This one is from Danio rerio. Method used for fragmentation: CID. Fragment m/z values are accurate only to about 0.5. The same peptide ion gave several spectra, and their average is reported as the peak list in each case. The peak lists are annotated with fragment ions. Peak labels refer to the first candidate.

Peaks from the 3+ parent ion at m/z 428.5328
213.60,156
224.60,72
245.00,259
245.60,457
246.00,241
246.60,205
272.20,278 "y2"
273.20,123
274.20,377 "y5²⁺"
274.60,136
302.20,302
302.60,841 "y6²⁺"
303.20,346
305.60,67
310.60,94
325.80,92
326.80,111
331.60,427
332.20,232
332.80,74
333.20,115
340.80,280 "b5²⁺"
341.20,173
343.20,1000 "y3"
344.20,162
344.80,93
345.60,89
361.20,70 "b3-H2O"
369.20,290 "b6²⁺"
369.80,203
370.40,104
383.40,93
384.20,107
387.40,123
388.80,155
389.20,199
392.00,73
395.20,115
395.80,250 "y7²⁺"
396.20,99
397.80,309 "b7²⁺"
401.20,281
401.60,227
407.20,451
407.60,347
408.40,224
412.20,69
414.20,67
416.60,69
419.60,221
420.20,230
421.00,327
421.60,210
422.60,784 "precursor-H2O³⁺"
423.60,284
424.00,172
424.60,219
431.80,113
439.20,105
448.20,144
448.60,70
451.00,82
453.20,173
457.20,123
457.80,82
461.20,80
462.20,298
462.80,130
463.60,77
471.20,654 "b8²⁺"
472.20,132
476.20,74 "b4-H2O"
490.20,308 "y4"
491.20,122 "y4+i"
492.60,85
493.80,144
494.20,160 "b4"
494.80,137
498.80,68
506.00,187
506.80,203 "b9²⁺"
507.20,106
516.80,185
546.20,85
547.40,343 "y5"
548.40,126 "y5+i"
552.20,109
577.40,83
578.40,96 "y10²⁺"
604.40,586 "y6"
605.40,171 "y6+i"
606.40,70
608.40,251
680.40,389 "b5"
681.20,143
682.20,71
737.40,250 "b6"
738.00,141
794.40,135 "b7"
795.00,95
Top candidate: KYSDWGGM[+15.9949]APR (0.99)
Elemental formula: C56H82N16O17S
Calculated monoisotopic mass: 1282.5765 Da